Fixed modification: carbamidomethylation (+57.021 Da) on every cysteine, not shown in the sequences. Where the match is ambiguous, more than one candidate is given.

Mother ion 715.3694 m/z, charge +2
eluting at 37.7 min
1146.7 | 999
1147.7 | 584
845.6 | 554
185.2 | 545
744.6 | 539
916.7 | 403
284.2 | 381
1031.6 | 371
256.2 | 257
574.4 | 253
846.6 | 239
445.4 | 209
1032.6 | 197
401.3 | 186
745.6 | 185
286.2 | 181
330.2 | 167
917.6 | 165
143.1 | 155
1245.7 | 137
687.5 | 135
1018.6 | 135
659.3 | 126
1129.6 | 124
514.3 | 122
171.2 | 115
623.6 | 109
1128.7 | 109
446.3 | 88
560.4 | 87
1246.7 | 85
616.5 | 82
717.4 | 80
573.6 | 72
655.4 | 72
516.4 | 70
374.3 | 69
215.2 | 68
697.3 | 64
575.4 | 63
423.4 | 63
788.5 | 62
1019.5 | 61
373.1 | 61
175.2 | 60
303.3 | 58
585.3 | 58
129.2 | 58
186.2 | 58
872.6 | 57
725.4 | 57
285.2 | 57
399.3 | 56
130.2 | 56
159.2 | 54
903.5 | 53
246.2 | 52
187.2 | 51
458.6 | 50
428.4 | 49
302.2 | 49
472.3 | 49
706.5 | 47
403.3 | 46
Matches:
1) (+42.01)-AAVDDATGLEAARK: 99%
Modified residues: acetylation on the N-terminus | Calculated monoisotopic mass: 1428.7209 Da | Share of listed intensity explained: 77% | Protein: 73 kDa paraflagellar rod protein (PFRC, Q26789) | Order taken from the database: R13-K14
Assignments: y1-H2O = 129.2, b2 = 185.2, a3 = 256.2, b3 = 284.2, y2-NH3 = 286.2, y2 = 303.3, y3 = 374.3, b4 = 399.3, y8^2+ = 423.4, y4-NH3 = 428.4, y4 = 445.4, b5 = 514.3, y10^2+ = 516.4, y5 = 574.4, y5 isotope = 575.4, b6 = 585.3, y12^2+ = 623.6, y13^2+ = 659.3, y6 = 687.5, p-H2O^2+ = 706.5, b8-H2O = 725.4, y7 = 744.6, y7 isotope = 745.6, y8 = 845.6, y8 isotope = 846.6, y9 = 916.7, y9 isotope = 917.6, y10 = 1031.6, y10 isotope = 1032.6, y11-H2O = 1128.7, y11-NH3 = 1129.6, y11 = 1146.7, y11 isotope = 1147.7, y12 = 1245.7, y12 isotope = 1246.7

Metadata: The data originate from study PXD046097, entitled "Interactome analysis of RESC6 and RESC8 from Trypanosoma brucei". The specimen is from Trypanosoma brucei. Experimental condition: strain: procyclic form 29-13; material: mitochondrial extract; extract: streptavidin pulldown of biotinylated proteins; genotype: RESC6-TurboID, RESC14 RNAi. The peptides come from proteins digested with trypsin. Instrument and fragmentation method: Orbitrap Fusion Lumos, HCD. Fragment m/z values are accurate only to about 0.5.